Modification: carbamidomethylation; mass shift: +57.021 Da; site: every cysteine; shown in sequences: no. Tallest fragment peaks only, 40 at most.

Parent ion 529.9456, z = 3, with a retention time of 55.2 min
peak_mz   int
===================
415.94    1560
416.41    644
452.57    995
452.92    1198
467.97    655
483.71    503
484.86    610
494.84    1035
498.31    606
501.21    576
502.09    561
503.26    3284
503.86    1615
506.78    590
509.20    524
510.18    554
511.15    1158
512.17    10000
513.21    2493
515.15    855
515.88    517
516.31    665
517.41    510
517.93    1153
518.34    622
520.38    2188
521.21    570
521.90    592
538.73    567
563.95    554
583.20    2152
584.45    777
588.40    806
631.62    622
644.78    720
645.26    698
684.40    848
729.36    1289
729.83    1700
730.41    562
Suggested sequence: ADILVATSWDNQVR [near certain, 99%]
Calculated mass: 1586.8053 Da
Matched intensity: 43%
Cleavages seen: 4 of 13
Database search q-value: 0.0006
From protein: Protein RAE1 (RAE1, Q38942)
Residues the ladder does not order: A1-L4, S8-R14
Annotation: 452.92 (y7++), 503.26 (y8++), 512.17 (b5+), 513.21 (b5+ isotope), 583.20 (b6+), 588.40 (y10++), 684.40 (b7+)

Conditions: Sampled organism(s): Arabidopsis thaliana. Sample conditions: strain: Col-0; material: seedlings; time: 12 days growth; extract: Strep-Tactin affinity purification of TST-AGO1 complexes. Peptides were generated by digestion with trypsin. Acquired on Orbitrap Fusion with CID. Fragment masses are of low resolution, good to about 0.5 m/z.